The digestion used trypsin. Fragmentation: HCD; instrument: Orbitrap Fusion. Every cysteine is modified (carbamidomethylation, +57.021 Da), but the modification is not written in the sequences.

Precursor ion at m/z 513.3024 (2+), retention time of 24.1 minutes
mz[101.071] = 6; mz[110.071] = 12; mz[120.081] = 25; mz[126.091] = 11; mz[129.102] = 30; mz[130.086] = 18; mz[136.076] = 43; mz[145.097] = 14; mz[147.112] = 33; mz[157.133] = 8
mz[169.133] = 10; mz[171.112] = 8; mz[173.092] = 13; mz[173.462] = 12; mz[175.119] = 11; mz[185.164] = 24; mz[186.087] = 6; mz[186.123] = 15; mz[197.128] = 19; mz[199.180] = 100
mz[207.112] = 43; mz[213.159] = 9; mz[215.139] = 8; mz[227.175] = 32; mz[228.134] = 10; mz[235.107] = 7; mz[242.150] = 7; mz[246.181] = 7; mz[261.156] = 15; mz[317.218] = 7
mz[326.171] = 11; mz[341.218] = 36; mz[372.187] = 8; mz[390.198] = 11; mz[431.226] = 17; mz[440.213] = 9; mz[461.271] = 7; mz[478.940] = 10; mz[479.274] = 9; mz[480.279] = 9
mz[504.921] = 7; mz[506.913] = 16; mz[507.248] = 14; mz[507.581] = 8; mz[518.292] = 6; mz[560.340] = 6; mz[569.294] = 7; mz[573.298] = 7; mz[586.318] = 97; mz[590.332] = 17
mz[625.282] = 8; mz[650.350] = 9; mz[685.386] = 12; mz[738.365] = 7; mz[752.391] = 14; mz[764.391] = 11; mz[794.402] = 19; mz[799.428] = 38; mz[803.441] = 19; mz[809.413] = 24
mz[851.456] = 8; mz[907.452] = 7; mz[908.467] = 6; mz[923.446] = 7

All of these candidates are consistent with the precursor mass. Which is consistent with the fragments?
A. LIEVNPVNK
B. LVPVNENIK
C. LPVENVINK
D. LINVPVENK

LINVPVENK, labeled D.

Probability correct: 99%
Identified fragments: 129.102 = y1-H2O; 130.086 = y1-NH3; 147.112 = y1; 199.180 = a2; 227.175 = b2; 261.156 = y2; 326.171 = int PVE; 341.218 = b3; 372.187 = y3-H2O; 390.198 = y3; 440.213 = int PVEN; 569.294 = y5-NH3; 586.318 = y5; 685.386 = y6; 799.428 = y7